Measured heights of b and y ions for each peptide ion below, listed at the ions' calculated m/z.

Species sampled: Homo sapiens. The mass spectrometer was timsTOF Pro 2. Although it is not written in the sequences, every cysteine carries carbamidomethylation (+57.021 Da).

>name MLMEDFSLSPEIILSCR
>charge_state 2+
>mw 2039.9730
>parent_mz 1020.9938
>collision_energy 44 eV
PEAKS
245.132,21 = b2|335.150,13 = y2|376.172,9 = b3|422.182,34 = y3|505.215,25 = b4|535.266,67 = y4
620.242,39 = b5|648.350,35 = y5|761.434,11 = y6|767.310,18 = b6|854.342,22 = b7|890.476,13 = y7
967.426,13 = b8|987.529,100 = y8|1054.458,16 = b9|1074.561,75 = y9|1151.511,9 = b10|1187.645,31 = y10
1274.677,48 = y11|1421.746,3 = y12|1506.722,7 = b13|1536.773,15 = y13|1665.815,12 = y14
//

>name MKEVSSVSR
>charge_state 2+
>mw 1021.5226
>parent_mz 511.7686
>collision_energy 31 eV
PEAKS
260.143,58 = b2|262.151,22 = y2|361.219,5 = y3|389.185,15 = b3|448.251,34 = y4|488.254,22 = b4
535.283,82 = y5|575.286,31 = b5|634.352,100 = y6|662.318,19 = b6|763.394,100 = y7|891.489,30 = y8
//

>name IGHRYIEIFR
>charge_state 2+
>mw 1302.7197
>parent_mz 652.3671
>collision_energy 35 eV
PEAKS
435.271,100 = y3|564.314,72 = y4|677.398,34 = y5|740.420,62 = b6|840.461,40 = y6|869.463,78 = b7
982.547,31 = b8
//

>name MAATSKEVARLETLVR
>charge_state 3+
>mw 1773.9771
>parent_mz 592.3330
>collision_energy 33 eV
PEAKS
274.122,38 = b3|387.271,9 = y3|462.202,23 = b5|479.296,9 = y8 2+|488.319,19 = y4|528.830,100 = y9 2+
593.351,75 = y10 2+|617.362,35 = y5|657.399,31 = y11 2+|700.915,60 = y12 2+|730.446,10 = y6|751.438,42 = y13 2+
786.957,56 = y14 2+|818.408,17 = b8|822.476,44 = y15 2+
//

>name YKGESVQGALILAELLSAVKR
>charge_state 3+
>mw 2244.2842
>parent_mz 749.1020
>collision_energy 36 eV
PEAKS
292.166,53 = b2|303.214,92 = y2|402.282,54 = y3|473.319,73 = y4|478.230,58 = b4|517.269,100 = b10 2+
550.345,39 = y10 2+|560.352,58 = y5|573.811,32 = b11 2+|663.429,27 = y12 2+|664.330,26 = b6|673.436,27 = y6
786.520,11 = y7|884.538,27 = y17 2+|915.562,47 = y8|977.570,61 = y19 2+|986.599,24 = y9|1033.531,47 = b10
1041.618,27 = y20 2+|1099.683,45 = y10|1146.615,38 = b11|1212.767,45 = y11|1259.699,59 = b12|1325.851,28 = y12
//